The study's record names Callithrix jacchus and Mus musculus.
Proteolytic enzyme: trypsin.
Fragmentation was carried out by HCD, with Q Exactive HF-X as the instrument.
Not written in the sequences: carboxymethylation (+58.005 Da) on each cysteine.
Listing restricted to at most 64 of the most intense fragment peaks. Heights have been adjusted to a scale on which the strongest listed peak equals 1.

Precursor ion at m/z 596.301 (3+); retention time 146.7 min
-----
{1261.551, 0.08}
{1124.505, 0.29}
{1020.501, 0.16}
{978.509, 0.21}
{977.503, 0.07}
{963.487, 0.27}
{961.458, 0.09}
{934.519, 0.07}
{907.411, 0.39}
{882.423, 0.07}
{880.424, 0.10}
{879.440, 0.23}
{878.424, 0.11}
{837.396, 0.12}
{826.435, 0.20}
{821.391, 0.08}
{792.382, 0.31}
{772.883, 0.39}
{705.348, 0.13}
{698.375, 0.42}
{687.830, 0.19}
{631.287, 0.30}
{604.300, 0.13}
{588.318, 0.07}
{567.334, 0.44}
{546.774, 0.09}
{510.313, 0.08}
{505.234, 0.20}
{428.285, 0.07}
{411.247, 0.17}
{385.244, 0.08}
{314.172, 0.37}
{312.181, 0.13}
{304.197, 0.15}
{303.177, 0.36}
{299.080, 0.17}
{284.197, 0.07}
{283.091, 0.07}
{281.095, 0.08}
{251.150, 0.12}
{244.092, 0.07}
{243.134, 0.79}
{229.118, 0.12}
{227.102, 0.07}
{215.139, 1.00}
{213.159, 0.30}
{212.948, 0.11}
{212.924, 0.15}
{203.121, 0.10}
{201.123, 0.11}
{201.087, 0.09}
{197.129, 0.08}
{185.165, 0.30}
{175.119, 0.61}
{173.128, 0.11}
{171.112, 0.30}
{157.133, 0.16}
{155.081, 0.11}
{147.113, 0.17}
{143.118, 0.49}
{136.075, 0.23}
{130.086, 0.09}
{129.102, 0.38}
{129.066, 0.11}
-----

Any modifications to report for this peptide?
No modifications to list.

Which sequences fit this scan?
LEAVLHCHQMGVVHR [high]

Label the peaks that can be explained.
175.119 [y1] | 312.181 [y2] | 411.247 [y3] | 510.313 [y4] | 567.334 [y5] | 698.375 [y6] | 826.435 [y7] | 963.487 [y8] | 1124.505 [y9] | 1261.551 [y10] | 631.287 [y10^2] | 687.830 [y11^2] | 772.883 [y13^2] | 837.396 [y14^2] | 243.134 [b2] | 314.172 [b3] | 961.458 [b8] | 215.139 [a2] | 143.118 [internal-AV-CO] | 171.112 [internal-AV] | 185.165 [internal-VL-CO] | 201.087 [internal-EA] | 213.159 [internal-VL] | 251.150 [internal-LH] | 284.197 [internal-AVL] | 299.080 [internal-HC]

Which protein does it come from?
Calcium/calmodulin-dependent protein kinase type II subunit alpha (Camk2a, P11798, Mus musculus), residues 120 to 134 (other genes whose proteins hold it: 4).

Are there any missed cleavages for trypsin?
It has none.

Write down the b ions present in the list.
b2, b3 and b8.

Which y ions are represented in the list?
y1, y2, y3, y4, y5, y6, y7, y8, y9, y10, y11, y13 and y14.